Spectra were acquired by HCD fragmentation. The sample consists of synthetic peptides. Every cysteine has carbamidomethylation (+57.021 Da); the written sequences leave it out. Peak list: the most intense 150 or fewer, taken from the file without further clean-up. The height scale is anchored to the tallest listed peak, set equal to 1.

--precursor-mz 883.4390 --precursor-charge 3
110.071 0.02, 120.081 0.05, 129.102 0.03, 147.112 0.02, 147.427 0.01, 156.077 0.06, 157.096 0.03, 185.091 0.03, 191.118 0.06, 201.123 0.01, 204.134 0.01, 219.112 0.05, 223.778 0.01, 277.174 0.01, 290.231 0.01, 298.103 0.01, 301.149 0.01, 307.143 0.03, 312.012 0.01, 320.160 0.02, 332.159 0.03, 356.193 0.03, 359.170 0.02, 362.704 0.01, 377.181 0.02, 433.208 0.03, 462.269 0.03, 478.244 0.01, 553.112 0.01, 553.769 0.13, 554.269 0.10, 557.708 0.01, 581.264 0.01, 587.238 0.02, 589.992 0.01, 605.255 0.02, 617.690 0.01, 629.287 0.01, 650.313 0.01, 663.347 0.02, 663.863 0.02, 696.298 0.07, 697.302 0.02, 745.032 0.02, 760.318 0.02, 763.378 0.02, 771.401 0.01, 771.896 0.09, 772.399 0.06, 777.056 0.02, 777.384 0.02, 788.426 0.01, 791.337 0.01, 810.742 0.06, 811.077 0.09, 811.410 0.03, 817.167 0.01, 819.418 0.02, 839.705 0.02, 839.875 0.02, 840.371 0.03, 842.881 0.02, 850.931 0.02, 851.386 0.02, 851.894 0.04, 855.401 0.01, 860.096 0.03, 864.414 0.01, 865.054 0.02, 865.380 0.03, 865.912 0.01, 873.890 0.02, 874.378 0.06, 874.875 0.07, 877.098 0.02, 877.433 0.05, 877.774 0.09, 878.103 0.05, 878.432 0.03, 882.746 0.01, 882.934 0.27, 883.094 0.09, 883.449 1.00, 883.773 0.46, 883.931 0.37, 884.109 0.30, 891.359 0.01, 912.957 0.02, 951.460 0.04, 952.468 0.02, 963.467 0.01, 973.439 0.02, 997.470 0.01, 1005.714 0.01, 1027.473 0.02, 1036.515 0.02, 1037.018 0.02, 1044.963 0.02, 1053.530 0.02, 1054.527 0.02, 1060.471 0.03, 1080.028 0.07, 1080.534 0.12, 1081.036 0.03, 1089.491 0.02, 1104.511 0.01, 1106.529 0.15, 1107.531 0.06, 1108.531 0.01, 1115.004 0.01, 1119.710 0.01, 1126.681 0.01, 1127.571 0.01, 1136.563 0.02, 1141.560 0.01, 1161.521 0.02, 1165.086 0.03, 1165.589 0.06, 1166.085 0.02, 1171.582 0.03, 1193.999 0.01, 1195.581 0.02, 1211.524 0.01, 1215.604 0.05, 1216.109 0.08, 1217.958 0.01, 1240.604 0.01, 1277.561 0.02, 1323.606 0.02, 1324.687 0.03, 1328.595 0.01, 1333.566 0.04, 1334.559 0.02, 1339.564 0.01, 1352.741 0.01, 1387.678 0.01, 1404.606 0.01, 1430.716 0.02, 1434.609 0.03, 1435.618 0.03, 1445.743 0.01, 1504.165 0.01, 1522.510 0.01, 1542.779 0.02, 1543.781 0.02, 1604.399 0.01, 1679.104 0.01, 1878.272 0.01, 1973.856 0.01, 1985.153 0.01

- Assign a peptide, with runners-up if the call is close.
  AFTGLSGLSKHVQTDPGQKPYECK 0.99

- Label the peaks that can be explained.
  [(1106.529, "y9"), (553.769, "y9^2"), (1080.534, "y19^2 M+1"), (554.269, "y9^2 M+1"), (877.774, "prec-17^3"), (771.896, "b15^2"), (811.077, "y22^3 M+1"), (1216.109, "y22^2 M+1"), (696.298, "y5"), (1080.028, "y19^2"), (1165.589, "y21^2 M+1"), (191.118, "a2"), (772.399, "b15^2 M+1"), (810.742, "y22^3"), (1107.531, "y9 M+1"), (120.081, "imm. F"), (878.103, "prec-17^3 M+1"), (219.112, "b2"), (877.433, "prec-18^3"), (1215.604, "y22^2"), (951.460, "y16^2"), (307.143, "y2"), (1165.086, "y21^2"), (811.410, "y22^3 M+2"), (1081.036, "y19^2 M+2"), (878.432, "prec-17^3 M+2"), (129.102, "y1-18"), (1171.582, "b22^2"), (1542.779, "b15"), (1543.781, "b15 M+1"), (359.170, "b4-18"), (777.384, "y21^3 M+1"), (1136.563, "y20^2"), (1036.515, "y18^2"), (110.071, "imm. H"), (1037.018, "y18^2 M+1"), (697.302, "y5 M+1"), (1166.085, "y21^2 M+2"), (777.056, "y21^3"), (1089.491, "y9-17"), (320.160, "b3"), (663.863, "b13^2"), (912.957, "b18^2"), (147.112, "y1"), (763.378, "b15-17^2"), (377.181, "b4"), (201.123, "LS internal"), (1108.531, "y9 M+2"), (1127.571, "y20-18^2")]